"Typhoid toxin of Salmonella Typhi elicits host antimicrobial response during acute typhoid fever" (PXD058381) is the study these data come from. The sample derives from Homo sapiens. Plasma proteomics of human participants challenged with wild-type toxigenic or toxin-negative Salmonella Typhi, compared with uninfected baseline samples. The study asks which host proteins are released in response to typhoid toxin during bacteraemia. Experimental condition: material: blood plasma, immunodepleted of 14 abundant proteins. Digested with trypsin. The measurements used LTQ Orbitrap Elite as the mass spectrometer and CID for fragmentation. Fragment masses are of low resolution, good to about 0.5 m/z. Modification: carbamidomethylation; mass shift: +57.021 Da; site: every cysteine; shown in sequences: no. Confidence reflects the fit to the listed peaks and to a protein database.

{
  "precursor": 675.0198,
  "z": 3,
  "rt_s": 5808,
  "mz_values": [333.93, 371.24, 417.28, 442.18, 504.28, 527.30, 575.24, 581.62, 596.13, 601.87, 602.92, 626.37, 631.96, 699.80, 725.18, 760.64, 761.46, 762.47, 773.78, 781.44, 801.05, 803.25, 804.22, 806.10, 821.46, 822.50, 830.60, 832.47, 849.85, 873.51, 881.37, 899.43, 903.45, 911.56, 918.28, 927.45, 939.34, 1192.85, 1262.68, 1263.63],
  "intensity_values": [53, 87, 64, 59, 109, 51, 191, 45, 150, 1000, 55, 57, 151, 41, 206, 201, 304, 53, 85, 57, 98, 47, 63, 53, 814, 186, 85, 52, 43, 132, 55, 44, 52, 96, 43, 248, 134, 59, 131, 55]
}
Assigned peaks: 417.28 y4, 504.28 y5 +S, 575.24 y6 +A, 761.46 y7 +W, 832.47 y8 +A, 601.87 y11(2+) +PCL, 806.10 y15(2+), 821.46 b8, 596.13 b11(2+) +PCL, 1262.68 b12 +A, 631.96 b12(2+), 725.18 b13(2+) +W, 760.64 b14(2+) +A, 804.22 b15(2+) +S, 903.45 b17(2+) +AQ, 939.34 b18(2+) +A, 830.60 b16-H2O(2+), 762.47 y7 iso1, 822.50 b8 iso1, 1263.63 b12 iso1
Best match: (fo)-LAVTTHGLPCLAWASAQAK
Estimated confidence: 0.85
Modifications: formylation on the N-terminus
Calculated mass: 2022.0357 Da
Precursor mass error: +0.9 ppm
Intensity explained: 74%
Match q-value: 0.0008
From protein: Prothrombin (F2, P00734)
Location: 225-243
Measured neutral mass: 2022.038 Da
Order taken from the database: L1-T4, T5-L8, P9-L11, A16-Q17